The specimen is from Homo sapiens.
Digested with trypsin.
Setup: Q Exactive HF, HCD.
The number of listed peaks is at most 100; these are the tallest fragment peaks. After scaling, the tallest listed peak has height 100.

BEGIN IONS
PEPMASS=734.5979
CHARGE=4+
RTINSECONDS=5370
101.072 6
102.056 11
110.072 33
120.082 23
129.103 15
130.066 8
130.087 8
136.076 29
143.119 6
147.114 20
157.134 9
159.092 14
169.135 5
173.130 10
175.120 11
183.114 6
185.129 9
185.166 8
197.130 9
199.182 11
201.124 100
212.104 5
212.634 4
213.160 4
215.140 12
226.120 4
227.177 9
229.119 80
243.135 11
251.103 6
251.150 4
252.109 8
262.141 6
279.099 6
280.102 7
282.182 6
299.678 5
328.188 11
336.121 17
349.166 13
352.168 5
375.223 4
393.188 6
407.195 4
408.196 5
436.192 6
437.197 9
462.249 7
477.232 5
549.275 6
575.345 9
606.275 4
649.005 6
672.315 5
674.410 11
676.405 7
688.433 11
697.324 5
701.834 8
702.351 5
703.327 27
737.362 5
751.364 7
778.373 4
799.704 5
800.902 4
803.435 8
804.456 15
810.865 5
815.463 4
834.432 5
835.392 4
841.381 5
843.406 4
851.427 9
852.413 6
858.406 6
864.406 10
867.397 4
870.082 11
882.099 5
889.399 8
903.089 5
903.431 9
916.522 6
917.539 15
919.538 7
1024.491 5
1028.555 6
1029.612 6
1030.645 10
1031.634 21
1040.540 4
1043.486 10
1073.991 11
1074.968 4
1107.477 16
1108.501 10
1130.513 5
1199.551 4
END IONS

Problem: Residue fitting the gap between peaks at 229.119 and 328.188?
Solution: The gap is 99.069, which matches valine (V), residue mass 99.068.

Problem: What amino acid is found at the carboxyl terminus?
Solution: Lysine [K].

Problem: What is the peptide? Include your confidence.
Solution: DLVPNHLSYYLYNHVAM(ox)WPEQSDK - very high

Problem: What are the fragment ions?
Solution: 147.11 = y(1), 262.14 = y(2), 349.17 = y(3), 477.23 = y(4), 606.28 = y(5), 703.33 = y(6), 352.17 = y(6)²⁺, 889.40 = y(7), 1107.48 = y(9), 672.32 = y(11)²⁺, 810.87 = y(13)²⁺, 867.40 = y(14)²⁺, 1073.99 = y(17)²⁺, 1130.51 = y(18)²⁺, 799.70 = y(19)³⁺, 870.08 = y(21)³⁺, 903.09 = y(22)³⁺, 229.12 = b(2), 328.19 = b(3), 129.10 = y(1)-H2O, 130.09 = y(1)-NH3, 1043.49 = y(9)-CH4SO, 858.41 = y(14)-H2O²⁺, 1108.50 = b(18)-NH3²⁺, 201.12 = a(2), 169.14 = VP-CO internal, 185.17 = LV-CO internal, 197.13 = VP internal, 212.10 = PN internal, 213.16 = LV internal, 251.10 = SY internal, 251.15 = HL internal, 252.11 = NH internal, 462.25 = PNHL internal, 101.07 = imm. Q, 102.06 = imm. E, 110.07 = imm. H, 136.08 = imm. Y, 159.09 = imm. W, 903.43 = y(22)³⁺+i